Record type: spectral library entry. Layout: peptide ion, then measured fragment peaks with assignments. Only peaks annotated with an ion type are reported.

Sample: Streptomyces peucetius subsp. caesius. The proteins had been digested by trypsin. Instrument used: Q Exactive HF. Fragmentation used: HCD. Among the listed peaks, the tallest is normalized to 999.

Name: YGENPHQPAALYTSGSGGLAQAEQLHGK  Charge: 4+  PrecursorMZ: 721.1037
204.135=575 y2
221.092=212 b2
240.135=184 internal PAA
242.151=345 internal GLA
301.115=191 internal GEN
341.192=952 y3
363.176=196 internal PHQ
454.279=220 y4
533.239=190 b10^2+
582.339=222 y5
676.849=310 y14^2+
711.383=433 y6
765.397=194 y7-NH3
770.898=316 y16^2+
782.415=795 y7
826.355=599 b7
852.409=282 y17^2+
892.476=238 y8-H2O
893.461=556 y8-NH3
910.476=443 y8
981.515=999 y9
994.438=217 b9
1065.490=682 b10
1151.601=203 y11
1178.567=490 b11
1341.622=228 b12
Reliability: 0.99